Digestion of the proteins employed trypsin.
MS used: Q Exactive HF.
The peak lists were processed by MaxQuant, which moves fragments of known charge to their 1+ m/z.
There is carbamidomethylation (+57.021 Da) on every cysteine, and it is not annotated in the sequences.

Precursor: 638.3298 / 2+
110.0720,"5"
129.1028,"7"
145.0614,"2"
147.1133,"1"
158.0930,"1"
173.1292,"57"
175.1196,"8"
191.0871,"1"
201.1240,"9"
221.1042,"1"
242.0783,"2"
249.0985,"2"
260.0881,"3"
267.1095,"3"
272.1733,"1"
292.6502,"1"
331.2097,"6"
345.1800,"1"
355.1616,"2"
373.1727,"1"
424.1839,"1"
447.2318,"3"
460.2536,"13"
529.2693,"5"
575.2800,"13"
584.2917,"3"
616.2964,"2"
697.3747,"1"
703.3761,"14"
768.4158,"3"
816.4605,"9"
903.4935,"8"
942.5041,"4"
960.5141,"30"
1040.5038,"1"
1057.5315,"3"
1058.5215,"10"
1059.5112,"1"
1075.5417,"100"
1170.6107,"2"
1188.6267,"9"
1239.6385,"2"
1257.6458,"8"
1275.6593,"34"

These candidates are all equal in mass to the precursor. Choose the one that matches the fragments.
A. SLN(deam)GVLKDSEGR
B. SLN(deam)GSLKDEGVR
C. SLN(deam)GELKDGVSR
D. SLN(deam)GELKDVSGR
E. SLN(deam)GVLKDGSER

B
Looking at matched b and y ions, we get 7 for A, 12 for B, 7 for C, 7 for D and 7 for E.

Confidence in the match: 0.99
Peaks accounted for:
internal GS	145.0614
y1-17	158.0930
a2	173.1292
y1	175.1196
b2	201.1240
internal N(deam)GS-18	242.0783
internal N(deam)GS	260.0881
y3	331.2097
a4	345.1800
b4-18	355.1616
b4	373.1727
y4	460.2536
y10-18^2	529.2693
y5	575.2800
y6	703.3761
y7	816.4605
y8	903.4935
y9-18	942.5041
y9	960.5141
y10-18	1057.5315
y10-17	1058.5215
y10	1075.5417
y11-18	1170.6107
y11	1188.6267
precursor	1275.6593